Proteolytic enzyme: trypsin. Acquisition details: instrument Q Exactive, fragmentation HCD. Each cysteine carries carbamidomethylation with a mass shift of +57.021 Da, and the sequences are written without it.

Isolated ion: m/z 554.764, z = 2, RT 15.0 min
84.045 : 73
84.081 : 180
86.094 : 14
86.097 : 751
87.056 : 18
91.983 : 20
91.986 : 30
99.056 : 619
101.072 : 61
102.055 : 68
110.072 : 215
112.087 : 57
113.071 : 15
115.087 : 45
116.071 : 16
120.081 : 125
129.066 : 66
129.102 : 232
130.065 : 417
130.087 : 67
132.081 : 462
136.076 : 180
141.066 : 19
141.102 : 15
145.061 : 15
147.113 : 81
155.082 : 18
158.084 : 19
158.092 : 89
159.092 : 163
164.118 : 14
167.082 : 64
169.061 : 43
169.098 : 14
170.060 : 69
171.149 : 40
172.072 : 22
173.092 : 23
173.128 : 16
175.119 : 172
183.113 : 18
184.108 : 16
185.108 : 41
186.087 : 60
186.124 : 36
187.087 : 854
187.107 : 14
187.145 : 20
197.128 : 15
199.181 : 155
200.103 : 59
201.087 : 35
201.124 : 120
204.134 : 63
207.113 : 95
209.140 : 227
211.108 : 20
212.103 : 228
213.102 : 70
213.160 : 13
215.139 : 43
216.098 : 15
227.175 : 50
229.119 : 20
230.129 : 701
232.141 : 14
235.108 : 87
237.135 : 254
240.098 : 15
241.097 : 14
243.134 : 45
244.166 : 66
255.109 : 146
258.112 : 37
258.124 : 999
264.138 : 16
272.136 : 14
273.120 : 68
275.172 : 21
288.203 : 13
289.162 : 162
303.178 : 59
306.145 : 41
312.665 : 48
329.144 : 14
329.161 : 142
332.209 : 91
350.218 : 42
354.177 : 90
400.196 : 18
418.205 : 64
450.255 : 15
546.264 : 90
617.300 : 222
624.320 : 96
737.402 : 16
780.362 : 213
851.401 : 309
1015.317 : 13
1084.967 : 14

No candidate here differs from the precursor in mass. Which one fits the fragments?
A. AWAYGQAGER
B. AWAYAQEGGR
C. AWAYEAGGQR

B; AWAYAQEGGR. In terms of matched b and y ions, the counts are 6 for A, 10 for B and 7 for C.

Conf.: confident
Peak annotations: 175.12 -> y1, 232.14 -> y2, 289.16 -> y3, 418.21 -> y4, 546.26 -> y5, 617.30 -> y6, 780.36 -> y7, 851.40 -> y8, 258.12 -> b2, 329.16 -> b3, 158.09 -> y1-NH3, 272.14 -> y3-NH3, 400.20 -> y4-H2O, 230.13 -> a2, 306.15 -> internal-AYA, 329.14 -> internal-AQE, 84.05 -> imm E-H2O, 101.07 -> imm Q, 102.06 -> imm E, 112.09 -> imm R-NH3, 136.08 -> imm Y, 159.09 -> imm W